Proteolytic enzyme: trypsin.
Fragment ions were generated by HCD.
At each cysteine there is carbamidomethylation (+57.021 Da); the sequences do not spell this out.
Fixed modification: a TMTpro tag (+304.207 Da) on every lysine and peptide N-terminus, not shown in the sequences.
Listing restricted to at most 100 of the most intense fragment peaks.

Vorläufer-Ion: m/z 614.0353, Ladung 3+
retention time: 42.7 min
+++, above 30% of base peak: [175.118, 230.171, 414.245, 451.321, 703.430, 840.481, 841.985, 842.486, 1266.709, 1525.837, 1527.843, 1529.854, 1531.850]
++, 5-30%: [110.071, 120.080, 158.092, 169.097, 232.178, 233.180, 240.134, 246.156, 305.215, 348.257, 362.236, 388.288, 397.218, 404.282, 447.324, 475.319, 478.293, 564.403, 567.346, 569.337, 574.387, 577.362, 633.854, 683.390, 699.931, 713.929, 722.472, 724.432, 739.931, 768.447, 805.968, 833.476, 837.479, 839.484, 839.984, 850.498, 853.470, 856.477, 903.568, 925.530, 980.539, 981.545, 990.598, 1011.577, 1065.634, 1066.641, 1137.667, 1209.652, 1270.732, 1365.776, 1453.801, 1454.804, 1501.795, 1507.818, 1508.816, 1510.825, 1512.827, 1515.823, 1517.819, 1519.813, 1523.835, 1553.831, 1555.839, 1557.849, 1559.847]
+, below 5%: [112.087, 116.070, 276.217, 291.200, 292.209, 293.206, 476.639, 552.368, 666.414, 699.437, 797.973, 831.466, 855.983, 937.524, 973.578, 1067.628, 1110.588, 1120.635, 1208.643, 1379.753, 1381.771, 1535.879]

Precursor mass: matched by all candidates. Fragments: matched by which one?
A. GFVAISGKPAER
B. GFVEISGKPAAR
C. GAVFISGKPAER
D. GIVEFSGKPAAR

GIVEFSGKPAAR, listed as D.

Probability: 99%
Ions assigned:
- 112.087: imm(R-17)
- 120.080: imm(F)
- 158.092: y1-17
- 175.118: y1
- 240.134: internal-PAA
- 246.156: y2
- 305.215: tag ion
- 362.236: b1
- 397.218: y4-17
- 414.245: y4
- 447.324: a2
- 475.319: b2
- 569.337: y8^2+
- 574.387: b3
- 577.362: internal-SGK
- 633.854: y9^2+
- 683.390: y10^2+
- 703.430: b4
- 713.929: b8^2+
- 724.432: internal-FSGK
- 739.931: y11^2+
- 797.973: b10^2+
- 850.498: b5
- 903.568: y6
- 937.524: b6
- 973.578: y7-17
- 990.598: y7
- 1120.635: y8-17
- 1137.667: y8
- 1266.709: y9
- 1365.776: y10